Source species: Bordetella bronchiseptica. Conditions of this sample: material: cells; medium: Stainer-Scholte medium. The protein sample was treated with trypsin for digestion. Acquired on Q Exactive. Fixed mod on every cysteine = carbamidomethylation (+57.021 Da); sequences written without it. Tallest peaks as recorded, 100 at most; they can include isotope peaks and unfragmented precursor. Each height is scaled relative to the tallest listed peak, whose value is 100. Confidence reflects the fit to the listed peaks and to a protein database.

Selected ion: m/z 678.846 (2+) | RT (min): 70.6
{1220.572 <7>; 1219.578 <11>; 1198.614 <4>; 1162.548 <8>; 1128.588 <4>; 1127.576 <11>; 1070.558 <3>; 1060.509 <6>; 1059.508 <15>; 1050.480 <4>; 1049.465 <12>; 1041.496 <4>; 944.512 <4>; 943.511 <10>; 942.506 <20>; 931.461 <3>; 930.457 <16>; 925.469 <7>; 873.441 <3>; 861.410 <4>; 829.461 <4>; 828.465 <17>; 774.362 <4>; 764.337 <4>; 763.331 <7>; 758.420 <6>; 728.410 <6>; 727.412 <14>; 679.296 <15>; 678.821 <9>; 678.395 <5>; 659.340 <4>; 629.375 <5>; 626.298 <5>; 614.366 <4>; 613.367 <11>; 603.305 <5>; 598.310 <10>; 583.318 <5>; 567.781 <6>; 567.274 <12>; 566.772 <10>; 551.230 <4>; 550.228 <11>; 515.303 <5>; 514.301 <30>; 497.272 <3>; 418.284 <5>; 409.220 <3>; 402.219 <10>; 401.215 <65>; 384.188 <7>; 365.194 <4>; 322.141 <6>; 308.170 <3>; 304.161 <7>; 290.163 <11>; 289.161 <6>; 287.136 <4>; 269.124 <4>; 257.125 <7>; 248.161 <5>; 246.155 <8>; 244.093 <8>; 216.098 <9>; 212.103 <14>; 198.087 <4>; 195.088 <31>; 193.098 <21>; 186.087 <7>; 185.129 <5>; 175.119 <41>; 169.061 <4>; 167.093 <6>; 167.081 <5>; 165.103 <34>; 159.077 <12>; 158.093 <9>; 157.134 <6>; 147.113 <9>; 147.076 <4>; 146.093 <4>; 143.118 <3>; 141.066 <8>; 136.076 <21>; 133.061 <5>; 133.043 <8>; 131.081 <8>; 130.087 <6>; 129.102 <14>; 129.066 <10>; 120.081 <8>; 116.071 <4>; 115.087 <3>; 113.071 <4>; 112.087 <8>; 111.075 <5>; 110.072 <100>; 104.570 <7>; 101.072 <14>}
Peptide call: ASAGQNTNVLPER
Conf.: very high, 99%
Could also be: none
Calculated mass: 1355.6793 Da | Source protein: NlpB/DapX lipoprotein domain protein (L490_1485, A0ABR4RCK1) | Location: 85-97 | Taxon: Bordetella bronchiseptica | Precursor neutral mass: 1355.677 Da | Specificity: one end was not made by the enzyme | Residues whose order the peaks leave open: A1-S2
Peak labels:
101.07 → Q immonium
112.09 → R-NH3 immonium
131.08 → a2
141.07 → b2-H2O
158.09 → y1-NH3
159.08 → b2
175.12 → y1
198.09 → int. SAG-H2O
212.10 → b3-H2O
216.10 → int. SAG
257.13 → int. AGQ
269.12 → b4-H2O
287.14 → b4
304.16 → y2
384.19 → y3-NH3
401.22 → y3
402.22 → y3 iso1
497.27 → y4-NH3
514.30 → y4
515.30 → y4 iso1
613.37 → y5
614.37 → y5 iso1
727.41 → y6
728.41 → y6 iso1
828.47 → y7
829.46 → y7 iso1
925.47 → y8-NH3
942.51 → y8
943.51 → y8 iso1
944.51 → y8 iso2
1070.56 → y9
1127.58 → y10
1128.59 → y10 iso1
1198.61 → y11